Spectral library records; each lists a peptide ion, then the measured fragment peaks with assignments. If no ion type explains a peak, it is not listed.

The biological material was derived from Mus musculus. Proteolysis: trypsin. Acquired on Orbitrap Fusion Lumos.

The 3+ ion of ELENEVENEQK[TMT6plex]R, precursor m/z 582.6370
102.055  17 "a1"
175.119  35 "y1"
215.139  68 "a2"
225.123  16 "b2-H2O"
226.082  12 "int(EN-H2O)"
230.170  64 "whole tag"
243.134  12 "b2"
244.093  14 "int(EN)"
330.722  15 "y3 2+"
452.264  39 "y5 2+"
507.780  23 "y6-H2O 2+"
516.785  76 "y6 2+"
566.319  78 "y7 2+"
597.252  8 "b5-H2O"
621.835  23 "y8-H2O 2+"
630.841  55 "y8 2+"
679.349  19 "y9-NH3 2+"
687.862  94 "y9 2+"
743.378  20 "y10-H2O 2+"
743.874  28 "y10-NH3 2+"
752.383  100 "y10 2+"
Probability: 99%